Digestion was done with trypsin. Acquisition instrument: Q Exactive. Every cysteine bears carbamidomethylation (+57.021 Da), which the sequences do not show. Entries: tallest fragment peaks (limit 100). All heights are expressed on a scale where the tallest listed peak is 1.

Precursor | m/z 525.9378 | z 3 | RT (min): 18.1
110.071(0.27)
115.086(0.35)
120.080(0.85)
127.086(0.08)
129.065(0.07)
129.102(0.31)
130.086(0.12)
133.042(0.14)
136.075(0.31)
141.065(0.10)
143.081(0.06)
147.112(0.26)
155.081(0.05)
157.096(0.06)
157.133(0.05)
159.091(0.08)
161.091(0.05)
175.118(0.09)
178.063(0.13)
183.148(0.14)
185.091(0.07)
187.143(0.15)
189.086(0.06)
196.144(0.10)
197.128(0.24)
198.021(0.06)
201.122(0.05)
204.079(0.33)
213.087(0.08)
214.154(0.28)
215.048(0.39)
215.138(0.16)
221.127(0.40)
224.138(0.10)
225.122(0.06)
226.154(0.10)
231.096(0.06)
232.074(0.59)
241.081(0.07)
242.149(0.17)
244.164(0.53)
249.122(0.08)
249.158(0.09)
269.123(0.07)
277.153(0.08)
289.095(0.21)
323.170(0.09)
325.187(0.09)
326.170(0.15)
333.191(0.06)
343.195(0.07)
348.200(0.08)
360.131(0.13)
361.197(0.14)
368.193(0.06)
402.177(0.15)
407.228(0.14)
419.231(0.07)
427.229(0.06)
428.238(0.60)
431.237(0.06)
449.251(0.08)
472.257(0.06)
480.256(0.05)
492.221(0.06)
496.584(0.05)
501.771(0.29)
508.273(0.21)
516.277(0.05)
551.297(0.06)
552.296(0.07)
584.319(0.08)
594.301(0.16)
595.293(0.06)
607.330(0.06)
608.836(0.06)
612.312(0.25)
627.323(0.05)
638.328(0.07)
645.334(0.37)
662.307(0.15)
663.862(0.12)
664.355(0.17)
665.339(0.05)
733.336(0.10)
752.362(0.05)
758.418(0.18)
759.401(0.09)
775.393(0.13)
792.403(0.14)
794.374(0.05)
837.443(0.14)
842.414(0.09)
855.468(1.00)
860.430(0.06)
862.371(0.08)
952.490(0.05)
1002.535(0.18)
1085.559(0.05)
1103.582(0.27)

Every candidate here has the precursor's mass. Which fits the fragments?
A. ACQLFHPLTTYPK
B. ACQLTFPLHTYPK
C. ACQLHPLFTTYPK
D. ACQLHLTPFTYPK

Chosen: B (ACQLTFPLHTYPK). Matched b and y ions per candidate: 9 for A, 16 for B, 9 for C and 10 for D.

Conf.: almost certain, 99%
Peak labels: imm. H = 110.071, imm. F = 120.080, y1-H2O = 129.102, y1-NH3 = 130.086, imm. C(cam) = 133.042, imm. Y = 136.075, y1 = 147.112, internal-LT-CO = 187.143, internal-LT-H2O = 197.128, a2 = 204.079, internal-QL-CO = 214.154, internal-LT = 215.138, internal-TF-CO = 221.127, y2-H2O = 226.154, b2 = 232.074, internal-QL = 242.149, y2 = 244.164, internal-TF = 249.122, internal-CQ = 289.095, y5²⁺ = 323.170, internal-QLT-H2O = 325.187, internal-QLT = 343.195, internal-PLH = 348.200, b3 = 360.131, internal-CQL = 402.177, y3 = 407.228, y7-H2O²⁺ = 419.231, y7²⁺ = 428.238, internal-PLHT = 449.251, y8²⁺ = 501.771, y4 = 508.273, y9²⁺ = 552.296, y10²⁺ = 608.836, internal-PLHTY = 612.312, y5-H2O = 627.323, y5 = 645.334, y11-H2O²⁺ = 663.862, y11-NH3²⁺ = 664.355, y6 = 758.418, y7 = 855.468, y8 = 1002.535, y9 = 1103.582